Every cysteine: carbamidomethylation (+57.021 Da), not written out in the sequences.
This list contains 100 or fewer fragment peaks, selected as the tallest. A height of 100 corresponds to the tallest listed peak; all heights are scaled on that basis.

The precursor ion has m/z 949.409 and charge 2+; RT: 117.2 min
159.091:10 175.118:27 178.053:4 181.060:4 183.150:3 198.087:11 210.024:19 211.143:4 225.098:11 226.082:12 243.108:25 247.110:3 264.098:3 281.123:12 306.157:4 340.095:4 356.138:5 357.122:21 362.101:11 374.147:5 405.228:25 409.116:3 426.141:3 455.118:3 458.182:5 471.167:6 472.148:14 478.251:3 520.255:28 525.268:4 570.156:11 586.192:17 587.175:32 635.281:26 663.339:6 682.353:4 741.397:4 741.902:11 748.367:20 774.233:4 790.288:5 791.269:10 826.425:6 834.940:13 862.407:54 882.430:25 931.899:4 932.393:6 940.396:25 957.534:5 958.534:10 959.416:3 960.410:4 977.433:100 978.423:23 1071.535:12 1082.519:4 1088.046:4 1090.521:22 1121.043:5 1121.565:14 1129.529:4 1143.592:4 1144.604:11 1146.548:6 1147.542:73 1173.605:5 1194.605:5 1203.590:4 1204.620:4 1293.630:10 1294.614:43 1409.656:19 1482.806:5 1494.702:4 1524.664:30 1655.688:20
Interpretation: QNMDDFGLN[Deamidated]NIDDVMR - 0.98
Modifications: deamidation on N9 | Intensity explained: 66% | Organism: Pseudomonas aeruginosa | Stretches of unproven order: Q1-N2
Assignments: y1 = 175.118 | b2-H2O = 225.098 | b2-NH3 = 226.082 | b2 = 243.108 | y2 = 306.157 | b3-H2O = 356.138 | b3-NH3 = 357.122 | int MDD = 362.101 | b3 = 374.147 | y3 = 405.228 | b4-H2O = 471.167 | b4-NH3 = 472.148 | y4 = 520.255 | b5-H2O = 586.192 | b5-NH3 = 587.175 | y5 = 635.281 | y6 = 748.367 | b7-H2O = 790.288 | b7-NH3 = 791.269 | y7 = 862.407 | parent-H2O++ = 940.396 | y8-H2O = 959.416 | y8-NH3 = 960.410 | y8 = 977.433 | y9 = 1090.521 | y10-H2O = 1129.529 | y10 = 1147.542 | y11 = 1294.614 | y13 = 1524.664 | y14 = 1655.688

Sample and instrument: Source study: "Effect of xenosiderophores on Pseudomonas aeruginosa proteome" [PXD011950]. Organism: Pseudomonas aeruginosa PAO1. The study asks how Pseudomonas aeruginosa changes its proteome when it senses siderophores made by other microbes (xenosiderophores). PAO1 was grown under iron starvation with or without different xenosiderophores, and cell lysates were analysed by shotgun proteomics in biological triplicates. Recorded for this sample: strain: PAO1; material: cell lysate; medium: iron-starvation medium. Enzymatic digestion was performed using trypsin. MS used: Q Exactive.